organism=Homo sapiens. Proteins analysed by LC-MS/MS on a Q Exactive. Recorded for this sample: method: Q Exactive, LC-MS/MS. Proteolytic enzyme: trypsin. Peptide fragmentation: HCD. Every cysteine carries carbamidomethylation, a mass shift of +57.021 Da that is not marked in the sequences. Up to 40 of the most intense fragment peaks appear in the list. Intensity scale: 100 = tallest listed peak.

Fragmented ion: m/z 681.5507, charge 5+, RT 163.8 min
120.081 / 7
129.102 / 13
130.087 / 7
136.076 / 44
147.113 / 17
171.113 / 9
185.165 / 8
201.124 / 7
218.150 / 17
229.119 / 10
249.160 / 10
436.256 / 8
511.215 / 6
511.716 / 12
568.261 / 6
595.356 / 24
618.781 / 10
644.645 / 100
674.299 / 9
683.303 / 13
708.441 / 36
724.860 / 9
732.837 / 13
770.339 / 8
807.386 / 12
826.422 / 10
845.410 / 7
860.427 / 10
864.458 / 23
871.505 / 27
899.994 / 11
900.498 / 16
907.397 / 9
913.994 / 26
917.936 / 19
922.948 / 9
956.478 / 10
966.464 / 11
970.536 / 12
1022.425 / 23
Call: LERPVIYIDQTRENVLVETLN[Deamidated]HEMYEAK (near certain)
Mods: deamidation on N21 | Molecular formula: C150H239N39O49S | Calculated mass: 3402.7130 Da | Intensity explained: 60% | Cleavages seen: 15 of 27 | Protein match: Amine oxidase [flavin-containing] B (MAOB, P27338) | Position in protein: 231-258 | Protein's organism: Homo sapiens | Residues whose order the peaks leave open: L1-V5, D9-N14, E23-E26
Fragment ions:
ion	m/z
y1-H2O	129.10
y1-NH3	130.09
immonium Y	136.08
y1	147.11
y2-NH3	201.12
y2	218.15
int ID	229.12
b7++	436.26
y8++	511.72
y9++	568.26
b5	595.36
y10++	618.78
y11-H2O++	674.30
y11++	683.30
b6	708.44
y12++	732.84
y6	770.34
y20+++	807.39
b14++	864.46
b7	871.51
y7	907.40
b15++	913.99
b16++	970.54
y8	1022.43